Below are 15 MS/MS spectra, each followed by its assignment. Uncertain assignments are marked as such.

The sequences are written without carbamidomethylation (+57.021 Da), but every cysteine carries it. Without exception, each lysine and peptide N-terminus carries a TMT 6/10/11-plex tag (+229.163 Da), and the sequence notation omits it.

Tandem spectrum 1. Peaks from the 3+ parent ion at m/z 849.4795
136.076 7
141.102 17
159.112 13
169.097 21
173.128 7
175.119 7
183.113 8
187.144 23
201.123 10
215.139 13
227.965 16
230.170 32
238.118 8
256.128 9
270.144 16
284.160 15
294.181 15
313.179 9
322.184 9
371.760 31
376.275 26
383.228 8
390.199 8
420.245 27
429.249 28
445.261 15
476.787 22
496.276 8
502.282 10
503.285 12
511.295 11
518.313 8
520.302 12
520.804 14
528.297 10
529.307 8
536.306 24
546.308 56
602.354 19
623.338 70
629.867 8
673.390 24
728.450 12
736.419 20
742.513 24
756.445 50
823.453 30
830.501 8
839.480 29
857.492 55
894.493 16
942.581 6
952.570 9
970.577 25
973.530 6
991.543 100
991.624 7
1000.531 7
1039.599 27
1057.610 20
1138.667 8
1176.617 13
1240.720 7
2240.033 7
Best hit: not identified

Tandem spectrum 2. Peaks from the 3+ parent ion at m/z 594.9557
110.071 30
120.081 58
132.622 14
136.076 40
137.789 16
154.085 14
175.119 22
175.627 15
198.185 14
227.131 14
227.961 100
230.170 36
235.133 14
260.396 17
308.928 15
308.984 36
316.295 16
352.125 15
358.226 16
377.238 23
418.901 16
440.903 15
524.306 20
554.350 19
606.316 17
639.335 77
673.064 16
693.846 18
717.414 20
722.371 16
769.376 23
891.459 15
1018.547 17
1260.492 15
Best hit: FFDM[Oxidation]VEYFFHR, 0.80
Fragment matches: 639.335 = b(3) | 120.081 = imm. F | 136.076 = imm. Y | 230.170 = intact tag | 110.071 = imm. H | 377.238 = b(1) | 769.376 = y(5) | 175.119 = y(1) | 524.306 = b(2) | 606.316 = y(4) | 722.371 = b(4)-CH4SO

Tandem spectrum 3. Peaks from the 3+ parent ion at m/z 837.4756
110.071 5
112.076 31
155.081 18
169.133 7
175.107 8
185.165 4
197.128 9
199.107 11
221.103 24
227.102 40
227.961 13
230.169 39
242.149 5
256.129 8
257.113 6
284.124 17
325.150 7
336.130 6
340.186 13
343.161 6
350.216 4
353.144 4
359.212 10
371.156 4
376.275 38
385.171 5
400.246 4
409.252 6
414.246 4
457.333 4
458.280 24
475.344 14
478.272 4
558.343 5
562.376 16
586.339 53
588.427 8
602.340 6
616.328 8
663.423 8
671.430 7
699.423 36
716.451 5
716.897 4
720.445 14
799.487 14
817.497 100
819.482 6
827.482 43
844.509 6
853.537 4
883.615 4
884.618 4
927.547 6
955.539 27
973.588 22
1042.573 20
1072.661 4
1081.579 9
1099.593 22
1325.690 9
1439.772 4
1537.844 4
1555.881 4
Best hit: KHCAAVDVYFPTTSVK, 0.35
Fragment matches: 586.339 = y(8)^2+ | 230.169 = intact tag | 376.275 = y(1) | 955.539 = b(4) | 562.376 = y(3) | 475.344 = y(2) | 663.423 = y(4) | 844.509 = y(6)-NH3 | 242.149 = internal AAV | 110.071 = imm. H | 1555.881 = y(12) | 457.333 = y(2)-H2O | 478.272 = b(4)^2+ | 1537.844 = y(12)-H2O

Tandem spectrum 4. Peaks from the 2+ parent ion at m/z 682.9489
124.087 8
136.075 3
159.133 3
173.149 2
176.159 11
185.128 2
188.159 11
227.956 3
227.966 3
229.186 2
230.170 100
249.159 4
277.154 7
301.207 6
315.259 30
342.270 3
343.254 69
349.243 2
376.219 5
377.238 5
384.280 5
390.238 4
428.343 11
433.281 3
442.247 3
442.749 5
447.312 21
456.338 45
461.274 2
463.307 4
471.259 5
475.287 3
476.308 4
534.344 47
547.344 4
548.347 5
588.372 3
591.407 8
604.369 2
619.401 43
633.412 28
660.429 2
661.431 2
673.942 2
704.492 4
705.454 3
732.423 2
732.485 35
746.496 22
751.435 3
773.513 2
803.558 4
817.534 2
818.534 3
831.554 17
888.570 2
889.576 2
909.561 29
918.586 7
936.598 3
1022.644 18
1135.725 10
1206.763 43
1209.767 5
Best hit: ILYSVLAK, 0.35
Fragment matches: 230.170 = intact tag | 343.254 = b(1) | 456.338 = b(2) | 619.401 = b(3) | 315.259 = a(1) | 909.561 = y(6) | 746.496 = y(5) | 447.312 = y(2) | 1022.644 = y(7) | 428.343 = a(2) | 591.407 = a(3) | 277.154 = internal LY | 918.586 = b(6) | 249.159 = internal LY-CO | 136.075 = imm. Y | 185.128 = internal LA | 673.942 = prec-H2O^2+

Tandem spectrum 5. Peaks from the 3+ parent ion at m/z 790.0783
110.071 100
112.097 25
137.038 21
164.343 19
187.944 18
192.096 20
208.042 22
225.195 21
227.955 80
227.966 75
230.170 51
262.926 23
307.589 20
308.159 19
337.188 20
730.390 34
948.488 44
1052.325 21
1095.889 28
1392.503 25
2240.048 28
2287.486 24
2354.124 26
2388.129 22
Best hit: ENLSGLGGTGPAHYAQNSLPR, 0.60
Fragment matches: 110.071 = imm. H | 230.170 = intact tag | 948.488 = y(8) | 730.390 = b(5)

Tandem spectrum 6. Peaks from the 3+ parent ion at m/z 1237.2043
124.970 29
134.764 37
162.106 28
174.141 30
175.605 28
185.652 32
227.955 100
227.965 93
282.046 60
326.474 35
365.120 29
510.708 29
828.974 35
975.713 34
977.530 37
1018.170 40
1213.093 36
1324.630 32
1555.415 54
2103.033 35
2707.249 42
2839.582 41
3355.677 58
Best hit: unknown

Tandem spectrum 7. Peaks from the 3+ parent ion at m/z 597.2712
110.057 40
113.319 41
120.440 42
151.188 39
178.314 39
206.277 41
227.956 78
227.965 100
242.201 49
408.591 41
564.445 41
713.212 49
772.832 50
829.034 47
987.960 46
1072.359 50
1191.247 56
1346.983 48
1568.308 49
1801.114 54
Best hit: no confident match

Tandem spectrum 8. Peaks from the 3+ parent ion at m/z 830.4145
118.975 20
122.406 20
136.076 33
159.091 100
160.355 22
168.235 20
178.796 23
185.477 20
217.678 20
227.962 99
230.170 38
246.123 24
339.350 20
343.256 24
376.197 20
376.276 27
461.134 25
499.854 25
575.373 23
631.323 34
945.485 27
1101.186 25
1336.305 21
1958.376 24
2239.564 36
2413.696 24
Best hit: unassigned

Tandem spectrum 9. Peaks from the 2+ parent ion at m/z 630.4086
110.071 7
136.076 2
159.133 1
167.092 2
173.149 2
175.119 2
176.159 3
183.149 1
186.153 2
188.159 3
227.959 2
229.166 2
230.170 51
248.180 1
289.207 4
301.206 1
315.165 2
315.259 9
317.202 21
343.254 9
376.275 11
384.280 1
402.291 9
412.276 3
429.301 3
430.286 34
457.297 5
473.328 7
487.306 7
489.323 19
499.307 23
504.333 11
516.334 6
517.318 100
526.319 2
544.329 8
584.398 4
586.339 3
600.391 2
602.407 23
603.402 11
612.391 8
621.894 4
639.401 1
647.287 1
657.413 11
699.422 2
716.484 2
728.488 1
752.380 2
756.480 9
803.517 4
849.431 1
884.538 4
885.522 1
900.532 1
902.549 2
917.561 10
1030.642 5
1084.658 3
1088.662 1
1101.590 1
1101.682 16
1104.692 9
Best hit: INSIVQK, 0.85
Fragment matches: 230.170 = intact tag | 376.275 = y(1) | 603.402 = y(3) | 657.413 = b(4) | 504.333 = y(2) | 917.561 = y(6) | 315.259 = a(1) | 343.254 = b(1) | 756.480 = b(5) | 544.329 = b(3) | 487.306 = y(2)-NH3 | 516.334 = a(3) | 457.297 = b(2) | 803.517 = y(5) | 884.538 = b(6) | 621.894 = prec-NH3^2+ | 429.301 = a(2) | 315.165 = internal NSI | 716.484 = y(4) | 526.319 = b(3)-H2O | 900.532 = y(6)-NH3 | 639.401 = b(4)-H2O | 728.488 = a(5)

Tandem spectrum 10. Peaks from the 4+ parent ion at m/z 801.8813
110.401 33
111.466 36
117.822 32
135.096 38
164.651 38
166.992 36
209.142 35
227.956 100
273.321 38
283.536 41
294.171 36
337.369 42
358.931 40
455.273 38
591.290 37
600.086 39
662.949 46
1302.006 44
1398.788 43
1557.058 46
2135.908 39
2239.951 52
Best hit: unassigned

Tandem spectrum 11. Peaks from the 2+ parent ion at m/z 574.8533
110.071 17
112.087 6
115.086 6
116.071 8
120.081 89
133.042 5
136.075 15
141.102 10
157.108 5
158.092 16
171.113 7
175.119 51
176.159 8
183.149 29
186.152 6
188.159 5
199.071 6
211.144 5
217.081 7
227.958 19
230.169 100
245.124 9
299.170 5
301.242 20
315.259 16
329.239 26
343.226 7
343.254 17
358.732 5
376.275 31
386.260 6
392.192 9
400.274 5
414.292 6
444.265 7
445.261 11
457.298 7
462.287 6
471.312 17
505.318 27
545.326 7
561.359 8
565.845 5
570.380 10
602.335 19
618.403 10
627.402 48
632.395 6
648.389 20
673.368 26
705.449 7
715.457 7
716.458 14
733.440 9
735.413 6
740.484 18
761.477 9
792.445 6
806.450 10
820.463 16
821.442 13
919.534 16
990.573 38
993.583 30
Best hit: VAAVGIFSR, 0.85
Fragment matches: 230.169 = intact tag | 120.081 = imm. F | 175.119 = y(1) | 627.402 = b(5) | 329.239 = b(1) | 301.242 = a(1) | 740.484 = b(6) | 471.312 = b(3) | 820.463 = y(8) | 158.092 = y(1)-NH3 | 570.380 = b(4) | 245.124 = y(2)-NH3 | 392.192 = y(3)-NH3 | 112.087 = imm. R-NH3 | 157.108 = y(1)-H2O | 565.845 = prec-H2O^2+ | 299.170 = internal AAVG | 400.274 = b(2)

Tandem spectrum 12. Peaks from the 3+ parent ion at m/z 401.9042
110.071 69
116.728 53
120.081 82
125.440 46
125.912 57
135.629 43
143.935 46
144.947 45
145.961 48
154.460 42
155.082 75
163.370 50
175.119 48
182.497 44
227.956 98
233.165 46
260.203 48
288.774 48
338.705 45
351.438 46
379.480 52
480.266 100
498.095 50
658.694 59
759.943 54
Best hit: no reliable match

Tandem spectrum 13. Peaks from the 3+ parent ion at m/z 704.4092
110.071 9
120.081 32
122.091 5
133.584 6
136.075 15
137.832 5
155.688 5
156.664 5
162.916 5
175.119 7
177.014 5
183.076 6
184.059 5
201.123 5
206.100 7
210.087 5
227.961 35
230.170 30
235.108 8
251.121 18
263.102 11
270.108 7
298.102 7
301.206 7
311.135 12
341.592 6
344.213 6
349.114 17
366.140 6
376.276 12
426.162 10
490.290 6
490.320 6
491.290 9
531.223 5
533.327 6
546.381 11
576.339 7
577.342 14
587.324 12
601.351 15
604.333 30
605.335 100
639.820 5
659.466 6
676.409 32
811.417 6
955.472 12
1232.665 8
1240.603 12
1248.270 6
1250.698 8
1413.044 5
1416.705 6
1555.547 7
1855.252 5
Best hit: VGFYDSGLDGIVLGIK, 0.90
Fragment matches: 120.081 = imm. F | 230.170 = intact tag | 136.075 = imm. Y | 1240.603 = b(10) | 955.472 = b(7) | 376.276 = y(1) | 546.381 = y(3) | 659.466 = y(4) | 533.327 = b(3) | 811.417 = b(5)

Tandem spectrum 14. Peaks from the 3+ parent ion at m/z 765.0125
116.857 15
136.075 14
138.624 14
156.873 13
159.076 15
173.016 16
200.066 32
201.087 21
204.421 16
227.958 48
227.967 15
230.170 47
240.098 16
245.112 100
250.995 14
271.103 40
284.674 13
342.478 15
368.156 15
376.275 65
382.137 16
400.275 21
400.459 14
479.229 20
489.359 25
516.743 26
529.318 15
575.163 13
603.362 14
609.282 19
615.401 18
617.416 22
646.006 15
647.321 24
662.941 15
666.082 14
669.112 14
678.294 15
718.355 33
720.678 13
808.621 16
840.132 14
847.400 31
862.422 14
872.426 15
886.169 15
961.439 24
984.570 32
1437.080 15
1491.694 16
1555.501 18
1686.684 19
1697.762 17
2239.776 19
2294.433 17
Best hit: DSNTAENANASATATAEEAPE, 0.90
Fragment matches: 245.112 = y(2) | 230.170 = intact tag | 718.355 = b(5) | 847.400 = b(6) | 647.321 = b(4) | 961.439 = b(7)

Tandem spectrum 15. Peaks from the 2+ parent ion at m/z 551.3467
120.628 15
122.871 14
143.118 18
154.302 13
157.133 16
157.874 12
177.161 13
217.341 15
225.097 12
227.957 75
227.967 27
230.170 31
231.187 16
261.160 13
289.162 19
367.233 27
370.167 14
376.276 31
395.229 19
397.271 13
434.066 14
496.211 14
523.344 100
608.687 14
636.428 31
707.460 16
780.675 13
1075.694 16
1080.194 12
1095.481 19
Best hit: none found

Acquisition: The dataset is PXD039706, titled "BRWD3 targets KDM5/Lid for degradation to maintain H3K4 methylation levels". The specimen is from Drosophila melanogaster. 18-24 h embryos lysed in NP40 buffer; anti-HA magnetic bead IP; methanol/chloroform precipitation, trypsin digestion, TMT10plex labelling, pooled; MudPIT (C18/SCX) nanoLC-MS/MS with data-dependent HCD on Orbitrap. Recorded for this sample: material: embryos; time: 18-24 h after egg laying; extract: anti-HA immunoprecipitation; mixed conditions: BRWD3-HA IP and Oregon-R control IP, 3 replicates each. The digestion used trypsin. Mass spectrometer: Orbitrap Fusion. Fragmentation method: HCD.